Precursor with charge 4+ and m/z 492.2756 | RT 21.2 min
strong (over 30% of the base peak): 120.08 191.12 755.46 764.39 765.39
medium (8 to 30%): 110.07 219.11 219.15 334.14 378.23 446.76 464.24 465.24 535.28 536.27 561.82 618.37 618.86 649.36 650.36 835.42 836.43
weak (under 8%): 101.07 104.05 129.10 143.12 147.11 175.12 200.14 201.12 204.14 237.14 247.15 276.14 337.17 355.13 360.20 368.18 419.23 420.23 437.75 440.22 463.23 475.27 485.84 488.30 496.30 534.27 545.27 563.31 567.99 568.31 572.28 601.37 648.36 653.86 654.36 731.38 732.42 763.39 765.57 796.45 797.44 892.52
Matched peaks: {"Q immonium": 101.07, "M immonium": 104.05, "H immonium": 110.07, "F immonium": 120.08, "a2": 219.15, "b2": 247.15, "y4": 360.20, "int(MVH)": 368.18, "y8 2+": 378.23, "y9 2+": 446.76, "y5": 488.30, "y10 2+": 496.30, "y11 2+": 561.82, "b6": 731.38, "y8": 755.46, "y15 2+": 796.45, "y9": 892.52}
Peptide: VFQENIIMVHPAVKGGRA (prob. 99%)
Modified residues: none
Calculated monoisotopic mass: 1965.0618 Da
Explained intensity: 34%
Bonds covered: 9 of 17
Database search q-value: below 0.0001
Organism: Acididesulfobacillus acetoxydans
Observed mass: 1965.073 Da
Order not shown by the fragments: V1-F2, E4-I6, P11-V13, G15-A18

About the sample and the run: This one is from Acididesulfobacillus acetoxydans. Sample conditions: strain: DSM 29876; material: cells; medium: anoxic basal medium with glycerol and yeast extract; time: mid-exponential phase; treatment: sulfate as electron acceptor (20 mM sulfate). Digested with trypsin. Spectra were acquired by HCD fragmentation; the instrument was Orbitrap Exploris 480.